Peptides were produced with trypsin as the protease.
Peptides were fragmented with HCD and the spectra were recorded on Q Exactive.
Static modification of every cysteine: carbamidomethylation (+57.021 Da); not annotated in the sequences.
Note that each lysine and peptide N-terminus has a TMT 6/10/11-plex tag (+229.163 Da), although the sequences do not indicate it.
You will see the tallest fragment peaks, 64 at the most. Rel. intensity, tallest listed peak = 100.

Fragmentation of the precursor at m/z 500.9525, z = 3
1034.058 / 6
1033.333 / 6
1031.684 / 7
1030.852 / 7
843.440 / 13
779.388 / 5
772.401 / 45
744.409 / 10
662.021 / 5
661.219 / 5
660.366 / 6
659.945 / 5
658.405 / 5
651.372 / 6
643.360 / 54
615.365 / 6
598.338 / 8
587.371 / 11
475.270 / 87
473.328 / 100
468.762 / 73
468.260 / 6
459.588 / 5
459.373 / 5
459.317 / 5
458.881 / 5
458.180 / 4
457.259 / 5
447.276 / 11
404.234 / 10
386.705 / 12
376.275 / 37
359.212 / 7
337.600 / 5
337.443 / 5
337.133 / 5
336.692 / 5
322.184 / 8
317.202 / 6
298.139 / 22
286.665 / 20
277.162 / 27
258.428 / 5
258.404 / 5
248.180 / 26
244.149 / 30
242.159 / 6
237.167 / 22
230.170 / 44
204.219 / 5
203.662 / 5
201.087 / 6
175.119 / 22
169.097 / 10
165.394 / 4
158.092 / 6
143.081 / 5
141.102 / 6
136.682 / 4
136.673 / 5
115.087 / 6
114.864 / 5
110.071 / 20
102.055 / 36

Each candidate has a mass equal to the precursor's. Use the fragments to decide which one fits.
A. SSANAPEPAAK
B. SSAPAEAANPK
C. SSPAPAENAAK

Best fit: B
Ion matches (b and y): 4 for A, 11 for B and 3 for C.

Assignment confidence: 0.99
Fragment assignments: immonium E = 102.055 | int AA-CO = 115.087 | int AP-CO = 141.102 | int AA = 143.081 | int AP = 169.097 | int AE = 201.087 | whole tag = 230.170 | y2²⁺ = 237.167 | int PAE = 298.139 | b1 = 317.202 | y1 = 376.275 | b2 = 404.234 | a3 = 447.276 | b3-H2O = 457.259 | y2 = 473.328 | b3 = 475.270 | y3 = 587.371 | a5 = 615.365 | b5 = 643.360 | y4 = 658.405 | a6 = 744.409 | b6 = 772.401 | b7 = 843.440